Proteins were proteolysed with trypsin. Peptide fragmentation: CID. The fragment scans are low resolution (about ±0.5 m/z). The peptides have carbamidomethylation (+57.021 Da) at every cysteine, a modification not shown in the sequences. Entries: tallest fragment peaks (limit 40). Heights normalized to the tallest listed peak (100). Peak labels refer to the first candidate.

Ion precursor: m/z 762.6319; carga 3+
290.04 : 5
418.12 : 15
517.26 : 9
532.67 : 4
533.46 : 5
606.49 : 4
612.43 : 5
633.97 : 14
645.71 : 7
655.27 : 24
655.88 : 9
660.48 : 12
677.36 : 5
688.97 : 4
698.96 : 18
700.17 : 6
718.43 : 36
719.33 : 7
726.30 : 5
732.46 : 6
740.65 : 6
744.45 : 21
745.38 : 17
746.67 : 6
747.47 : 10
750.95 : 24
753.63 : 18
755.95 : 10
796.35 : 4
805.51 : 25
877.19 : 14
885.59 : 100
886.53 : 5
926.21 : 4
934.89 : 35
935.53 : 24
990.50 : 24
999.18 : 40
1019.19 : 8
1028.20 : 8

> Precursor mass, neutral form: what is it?
Neutral mass: 2284.874 Da; formula: (m/z − 1.00728) × 3.

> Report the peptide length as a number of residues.
19 residues long.

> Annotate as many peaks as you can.
885.59 = y15++; 999.18 = y17++; 934.89 = y16++; 805.51 = y14++; 655.27 = y11++; 698.96 = y12++; 418.12 = b3; 755.95 = y13++; 517.26 = b4; 1028.20 = b17++; 290.04 = b2; 677.36 = b5; 796.35 = y14-H2O++

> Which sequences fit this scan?
- CEQVCVNSPGSYTCHCDGR 99%

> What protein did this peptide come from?
Growth arrest-specific protein 6 (GAS6, Q14393), residues 247 to 265.

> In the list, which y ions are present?
y11, y12, y13, y14, y15, y16 and y17.